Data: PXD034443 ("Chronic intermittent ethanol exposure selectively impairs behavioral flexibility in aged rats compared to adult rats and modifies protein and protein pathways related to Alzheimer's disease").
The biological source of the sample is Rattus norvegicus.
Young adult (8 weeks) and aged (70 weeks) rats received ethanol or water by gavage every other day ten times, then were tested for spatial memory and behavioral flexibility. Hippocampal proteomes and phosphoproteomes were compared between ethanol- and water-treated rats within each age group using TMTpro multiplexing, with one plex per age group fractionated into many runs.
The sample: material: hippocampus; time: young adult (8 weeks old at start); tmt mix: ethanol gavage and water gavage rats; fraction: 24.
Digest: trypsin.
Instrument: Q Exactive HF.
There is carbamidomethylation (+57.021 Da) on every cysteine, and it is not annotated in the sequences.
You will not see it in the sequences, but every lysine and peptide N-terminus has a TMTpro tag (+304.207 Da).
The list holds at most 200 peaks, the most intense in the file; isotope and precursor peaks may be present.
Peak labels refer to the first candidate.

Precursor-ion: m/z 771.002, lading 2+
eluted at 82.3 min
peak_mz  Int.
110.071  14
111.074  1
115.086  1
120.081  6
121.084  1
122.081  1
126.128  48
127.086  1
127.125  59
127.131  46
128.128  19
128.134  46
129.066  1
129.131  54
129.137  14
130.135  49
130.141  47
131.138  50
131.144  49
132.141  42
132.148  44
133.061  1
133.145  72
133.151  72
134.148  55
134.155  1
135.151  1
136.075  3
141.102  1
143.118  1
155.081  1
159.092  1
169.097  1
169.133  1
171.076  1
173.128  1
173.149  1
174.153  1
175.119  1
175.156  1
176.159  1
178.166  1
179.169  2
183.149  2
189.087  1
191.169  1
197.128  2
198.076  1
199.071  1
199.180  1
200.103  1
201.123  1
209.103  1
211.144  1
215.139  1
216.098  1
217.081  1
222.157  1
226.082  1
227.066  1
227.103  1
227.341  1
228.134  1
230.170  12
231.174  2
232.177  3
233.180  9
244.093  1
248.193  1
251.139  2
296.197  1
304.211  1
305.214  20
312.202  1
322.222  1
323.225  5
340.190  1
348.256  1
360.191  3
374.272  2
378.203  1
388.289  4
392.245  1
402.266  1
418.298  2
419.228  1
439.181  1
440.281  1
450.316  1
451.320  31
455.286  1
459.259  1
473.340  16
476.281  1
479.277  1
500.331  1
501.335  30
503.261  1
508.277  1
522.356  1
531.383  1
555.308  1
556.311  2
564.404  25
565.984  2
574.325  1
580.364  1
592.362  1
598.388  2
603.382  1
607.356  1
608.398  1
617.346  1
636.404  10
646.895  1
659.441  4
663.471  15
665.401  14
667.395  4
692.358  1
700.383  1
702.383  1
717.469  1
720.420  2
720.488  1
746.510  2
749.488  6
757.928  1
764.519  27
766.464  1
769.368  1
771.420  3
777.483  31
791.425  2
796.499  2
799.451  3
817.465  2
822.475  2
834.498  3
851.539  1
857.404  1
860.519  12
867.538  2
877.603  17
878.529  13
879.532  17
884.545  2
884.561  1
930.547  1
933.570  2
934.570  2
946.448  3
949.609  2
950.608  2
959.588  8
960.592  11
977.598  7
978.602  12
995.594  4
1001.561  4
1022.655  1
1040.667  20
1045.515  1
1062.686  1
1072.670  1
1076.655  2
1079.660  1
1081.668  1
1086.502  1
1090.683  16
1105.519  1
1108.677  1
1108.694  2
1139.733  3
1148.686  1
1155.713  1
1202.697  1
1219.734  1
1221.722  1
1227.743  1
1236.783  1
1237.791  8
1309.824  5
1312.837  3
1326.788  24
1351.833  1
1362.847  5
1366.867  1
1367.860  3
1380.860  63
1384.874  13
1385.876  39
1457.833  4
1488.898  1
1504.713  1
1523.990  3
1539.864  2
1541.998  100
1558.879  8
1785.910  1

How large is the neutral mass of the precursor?
First m/z − 1.00728, then × 2: 1539.989 Da.

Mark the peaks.
451.320 (y(1)+ +K), 564.404 (y(2)+ +L), 663.471 (y(3)+ +V), 764.519 (y(4)+ +T), 877.603 (y(5)+ +L), 1040.667 (y(6)+ +Y), 1139.733 (y(7)+ +V), 402.266 (b(1)+ +P), 501.335 (b(2)+ +V), 777.483 (b(4)+ +YL), 878.529 (b(5)+ +T), 977.598 (b(6)+ +V), 1090.683 (b(7)+ +L), 746.510 (y(4)-H2O+), 1022.655 (y(6)-H2O+), 860.519 (b(5)-H2O+), 959.588 (b(6)-H2O+), 1072.670 (b(7)-H2O+), 374.272 (a(1)+), 473.340 (a(2)+), 636.404 (a(3)+), 749.488 (a(4)+), 949.609 (a(6)+), 1062.686 (a(7)+), 360.191 (internal YLT-H2O), 378.203 (internal YLT), 136.075 (imm Y), 305.214 (intact tag), 126.128 (reporter ion), 127.125 (reporter ion), 127.131 (reporter ion), 128.128 (reporter ion), 128.134 (reporter ion), 129.131 (reporter ion), 129.137 (reporter ion), 130.135 (reporter ion), 130.141 (reporter ion), 131.138 (reporter ion), 131.144 (reporter ion), 132.141 (reporter ion), 132.148 (reporter ion), 133.145 (reporter ion), 133.151 (reporter ion), 134.148 (reporter ion), 134.155 (reporter ion), 135.151 (reporter ion), 950.608 (a(6)+ iso1)

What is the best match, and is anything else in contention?
PVYLTVLK (99%)

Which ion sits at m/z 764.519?
Assignment for m/z 764.519: y(4)+, i.e. the last 4 residues (TVLK), charge 1+.